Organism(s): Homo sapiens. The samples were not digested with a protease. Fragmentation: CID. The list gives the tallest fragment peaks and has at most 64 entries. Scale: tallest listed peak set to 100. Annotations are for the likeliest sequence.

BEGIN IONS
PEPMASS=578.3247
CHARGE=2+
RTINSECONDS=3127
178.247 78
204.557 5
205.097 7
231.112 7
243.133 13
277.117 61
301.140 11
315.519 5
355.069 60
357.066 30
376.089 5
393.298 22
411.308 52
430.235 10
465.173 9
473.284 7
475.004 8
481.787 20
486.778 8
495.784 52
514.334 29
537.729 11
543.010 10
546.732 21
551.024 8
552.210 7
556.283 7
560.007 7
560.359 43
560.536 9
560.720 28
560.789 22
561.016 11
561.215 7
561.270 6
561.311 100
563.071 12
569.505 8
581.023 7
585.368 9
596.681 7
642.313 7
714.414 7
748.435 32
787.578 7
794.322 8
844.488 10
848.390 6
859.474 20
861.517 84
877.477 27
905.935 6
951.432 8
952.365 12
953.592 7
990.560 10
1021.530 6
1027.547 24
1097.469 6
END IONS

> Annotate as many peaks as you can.
642.313 [y5]; 1027.547 [y9]; 514.334 [b5]; 585.368 [b6]; 748.435 [b7]; 861.517 [b8]; 990.560 [b9]; 495.784 [b9++]; 277.117 [y2-H2O]; 844.488 [b8-NH3]; 486.778 [b9-H2O++]

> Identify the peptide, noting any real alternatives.
KSKGIAYIEF
Match confidence: firm

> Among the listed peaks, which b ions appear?
b5, b6, b7, b8 and b9.

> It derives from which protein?
Nucleolin (NCL, P19338), residues 427 to 436.

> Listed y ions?
y5 and y9.